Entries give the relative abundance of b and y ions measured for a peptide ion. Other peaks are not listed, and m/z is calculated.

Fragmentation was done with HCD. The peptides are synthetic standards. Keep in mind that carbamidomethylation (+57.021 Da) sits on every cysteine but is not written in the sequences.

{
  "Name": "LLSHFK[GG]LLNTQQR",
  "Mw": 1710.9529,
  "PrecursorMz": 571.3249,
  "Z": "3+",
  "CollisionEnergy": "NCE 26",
  "productMz": [175.119, 227.175, 266.646, 303.178, 314.207, 323.667, 380.209, 420.740, 431.236, 451.266, 477.282, 532.284, 533.824, 557.820, 590.846, 598.335, 631.354, 641.369, 646.327, 699.884, 743.400, 759.411, 769.428, 799.942, 840.473, 872.495, 953.557, 1066.641, 1114.633, 1261.701],
  "abundance": [6, 21, 3, 6, 2, 3, 6, 12, 19, 4, 24, 39, 39, 4, 11, 7, 8, 5, 100, 13, 97, 32, 4, 32, 23, 12, 19, 5, 2, 2],
  "annotation": ["y1", "b2", "y4²⁺", "y2", "b3", "y5²⁺", "y6²⁺", "b6²⁺", "y3", "b4", "b7²⁺", "y4", "b8²⁺", "y8²⁺", "b9²⁺", "b5", "y9²⁺", "b10²⁺", "y5", "y10²⁺", "y11²⁺", "y6", "b12²⁺", "y12²⁺", "b6", "y7", "b7", "b8", "y8", "y9"]
}

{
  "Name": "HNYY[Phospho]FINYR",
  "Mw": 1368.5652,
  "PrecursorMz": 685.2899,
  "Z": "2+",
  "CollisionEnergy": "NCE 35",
  "productMz": [175.119, 252.109, 338.182, 452.225, 565.309, 712.378, 955.407, 1118.471, 1232.514],
  "abundance": [88, 100, 69, 31, 15, 48, 56, 87, 86],
  "annotation": ["y1", "b2", "y2", "y3", "y4", "y5", "y6", "y7", "y8"]
}

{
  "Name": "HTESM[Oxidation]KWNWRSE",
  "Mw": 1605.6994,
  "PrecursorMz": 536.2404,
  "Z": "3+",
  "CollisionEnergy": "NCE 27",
  "productMz": [148.060, 235.092, 239.114, 391.194, 439.201, 455.188, 458.703, 577.273, 602.224, 620.282, 684.804, 691.316, 730.319, 735.328, 877.395, 1005.490],
  "abundance": [45, 14, 28, 11, 9, 6, 8, 47, 16, 14, 27, 100, 17, 53, 70, 9],
  "annotation": ["y1", "y2", "b2", "y3", "y6²⁺", "b4", "b7²⁺", "y4", "b5", "y9²⁺", "y10²⁺", "y5", "b6", "y11²⁺", "y6", "y7"]
}

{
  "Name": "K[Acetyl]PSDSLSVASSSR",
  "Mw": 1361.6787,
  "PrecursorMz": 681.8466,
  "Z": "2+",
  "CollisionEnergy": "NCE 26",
  "productMz": [175.119, 262.151, 268.166, 349.183, 355.198, 436.215, 470.225, 507.252, 548.267, 557.257, 596.794, 606.321, 670.341, 693.353, 757.373, 806.437, 856.441, 893.469, 927.478, 1008.496, 1014.510, 1095.528, 1192.580],
  "abundance": [5, 4, 54, 9, 21, 21, 32, 46, 1, 14, 100, 18, 16, 72, 7, 27, 9, 46, 5, 30, 1, 96, 87],
  "annotation": ["y1", "y2", "b2", "y3", "b3", "y4", "b4", "y5", "y11²⁺", "b5", "y12²⁺", "y6", "b6", "y7", "b7", "y8", "b8", "y9", "b9", "y10", "b10", "y11", "y12"]
}

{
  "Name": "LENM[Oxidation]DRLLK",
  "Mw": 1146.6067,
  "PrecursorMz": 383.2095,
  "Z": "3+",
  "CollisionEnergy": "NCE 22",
  "productMz": [147.113, 243.134, 260.197, 388.174, 396.226, 453.247, 501.258, 517.769, 529.382, 644.409, 775.340, 888.424],
  "abundance": [8, 14, 2, 1, 2, 82, 1, 100, 3, 2, 1, 6],
  "annotation": ["y1", "b2", "y2", "b6²⁺", "y6²⁺", "y7²⁺", "b8²⁺", "y8²⁺", "y4", "y5", "b6", "b7"]
}

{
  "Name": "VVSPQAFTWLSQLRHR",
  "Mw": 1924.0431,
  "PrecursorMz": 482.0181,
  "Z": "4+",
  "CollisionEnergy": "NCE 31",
  "productMz": [175.119, 199.144, 286.176, 312.178, 398.730, 455.272, 511.287, 547.299, 548.312, 576.309, 582.325, 598.836, 672.370, 707.889, 729.393, 771.918],
  "abundance": [17, 14, 4, 3, 23, 55, 8, 14, 79, 4, 20, 100, 40, 36, 1, 15],
  "annotation": ["y1", "b2", "b3", "y2", "y6²⁺", "y7²⁺", "b5", "y13³⁺", "y8²⁺", "y14³⁺", "b6", "y9²⁺", "y10²⁺", "y11²⁺", "b7", "y12²⁺"]
}

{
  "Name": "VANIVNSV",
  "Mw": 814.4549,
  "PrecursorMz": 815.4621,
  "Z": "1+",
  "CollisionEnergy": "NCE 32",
  "productMz": [171.113, 205.118, 285.156, 319.161, 398.240, 418.230, 497.308, 611.351],
  "abundance": [10, 3, 100, 3, 61, 2, 10, 3],
  "annotation": ["b2", "y2", "b3", "y3", "b4", "y4", "b5", "b6"]
}

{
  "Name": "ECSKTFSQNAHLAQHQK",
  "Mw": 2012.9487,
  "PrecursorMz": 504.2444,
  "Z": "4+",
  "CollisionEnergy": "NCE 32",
  "productMz": [147.113, 275.171, 290.081, 362.709, 412.230, 421.218, 431.238, 466.757, 470.241, 503.923, 523.778, 540.289, 546.622, 575.632, 587.807, 611.326, 628.976, 631.323, 704.858, 724.410, 755.381, 861.469, 932.506, 1046.549],
  "abundance": [24, 13, 4, 6, 17, 7, 23, 14, 6, 30, 50, 11, 9, 26, 19, 36, 19, 100, 26, 29, 30, 14, 3, 3],
  "annotation": ["y1", "y2", "b2", "y6²⁺", "y3", "y11³⁺", "y7²⁺", "y8²⁺", "y12³⁺", "y13³⁺", "y9²⁺", "y4", "y14³⁺", "y15³⁺", "y10²⁺", "y5", "y16³⁺", "y11²⁺", "y12²⁺", "y6", "y13²⁺", "y7", "y8", "y9"]
}

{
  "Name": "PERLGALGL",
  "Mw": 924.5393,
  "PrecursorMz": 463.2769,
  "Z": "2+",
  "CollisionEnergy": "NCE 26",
  "productMz": [132.102, 189.123, 227.103, 277.158, 302.207, 312.677, 369.219, 373.245, 383.204, 397.730, 430.266, 496.288, 543.350, 553.309, 624.346, 699.451, 737.430, 794.452, 828.494],
  "abundance": [40, 100, 5, 2, 13, 21, 44, 1, 8, 31, 1, 5, 2, 7, 64, 11, 82, 47, 14],
  "annotation": ["y1", "y2", "b2", "b5²⁺", "y3", "b6²⁺", "b7²⁺", "y4", "b3", "b8²⁺", "y5", "b4", "y6", "b5", "b6", "y7", "b7", "b8", "y8"]
}

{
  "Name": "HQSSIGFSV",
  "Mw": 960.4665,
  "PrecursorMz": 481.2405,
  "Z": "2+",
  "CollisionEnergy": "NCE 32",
  "productMz": [118.086, 205.118, 266.125, 305.651, 352.187, 353.157, 422.701, 440.189, 553.273, 610.294, 757.363, 844.395],
  "abundance": [41, 100, 38, 4, 2, 9, 4, 19, 15, 84, 35, 9],
  "annotation": ["y1", "y2", "b2", "b6²⁺", "y3", "b3", "b8²⁺", "b4", "b5", "b6", "b7", "b8"]
}

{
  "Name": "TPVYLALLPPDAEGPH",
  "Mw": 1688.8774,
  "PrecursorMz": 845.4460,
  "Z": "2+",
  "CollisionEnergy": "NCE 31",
  "productMz": [156.077, 199.108, 253.130, 298.176, 310.151, 439.194, 461.239, 510.231, 574.324, 625.258, 645.361, 722.310, 758.445, 819.363, 871.529, 932.447, 1045.531, 1116.568, 1229.652, 1392.716],
  "abundance": [2, 5, 3, 13, 8, 3, 12, 14, 9, 3, 17, 7, 12, 100, 3, 15, 7, 10, 4, 3],
  "annotation": ["y1", "b2", "y2", "b3", "y3", "y4", "b4", "y5", "b5", "y6", "b6", "y7", "b7", "y8", "b8", "y9", "y10", "y11", "y12", "y13"]
}